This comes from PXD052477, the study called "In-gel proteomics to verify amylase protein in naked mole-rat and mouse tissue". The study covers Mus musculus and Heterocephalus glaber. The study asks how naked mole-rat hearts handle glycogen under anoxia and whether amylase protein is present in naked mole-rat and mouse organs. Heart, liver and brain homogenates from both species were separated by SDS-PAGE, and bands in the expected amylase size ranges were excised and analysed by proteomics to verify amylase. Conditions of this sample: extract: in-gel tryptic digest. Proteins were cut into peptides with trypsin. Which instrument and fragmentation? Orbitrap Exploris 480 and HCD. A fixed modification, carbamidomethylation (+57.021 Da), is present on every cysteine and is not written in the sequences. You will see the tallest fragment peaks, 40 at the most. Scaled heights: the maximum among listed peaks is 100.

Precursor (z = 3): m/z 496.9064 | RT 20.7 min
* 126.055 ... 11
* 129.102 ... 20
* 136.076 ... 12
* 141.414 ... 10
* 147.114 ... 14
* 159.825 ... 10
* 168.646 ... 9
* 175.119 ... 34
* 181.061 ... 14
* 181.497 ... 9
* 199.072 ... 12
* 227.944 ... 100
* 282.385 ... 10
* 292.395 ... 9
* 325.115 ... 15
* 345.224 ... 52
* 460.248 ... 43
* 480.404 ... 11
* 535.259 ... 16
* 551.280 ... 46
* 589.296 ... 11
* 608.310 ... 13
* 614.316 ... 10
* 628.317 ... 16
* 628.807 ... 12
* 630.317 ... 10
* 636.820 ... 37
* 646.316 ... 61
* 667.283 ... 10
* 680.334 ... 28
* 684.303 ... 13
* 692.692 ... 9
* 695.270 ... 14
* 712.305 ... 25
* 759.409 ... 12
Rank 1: ESGNGRELGEDGLR (prob. 99%)
Mods: none
Molecular formula: C58H97N21O25
Monoisotopic mass: 1487.6964 Da
Error: +0.6 ppm
Explained intensity: 51%
Protein match: Aldehyde dehydrogenase X, mitochondrial (Aldh1b1, Q9CZS1)
Location: 489-502
Species: Mus musculus
Observed mass: 1487.697 Da
Peaks accounted for:
ion	m/z
y1	175.12
y3	345.22
y4	460.25
y5	589.30
y6	646.32
y7	759.41
y10++	551.28
y11++	608.31
y12++	636.82
y13++	680.33
b2-H2O	199.07
b7-H2O	712.31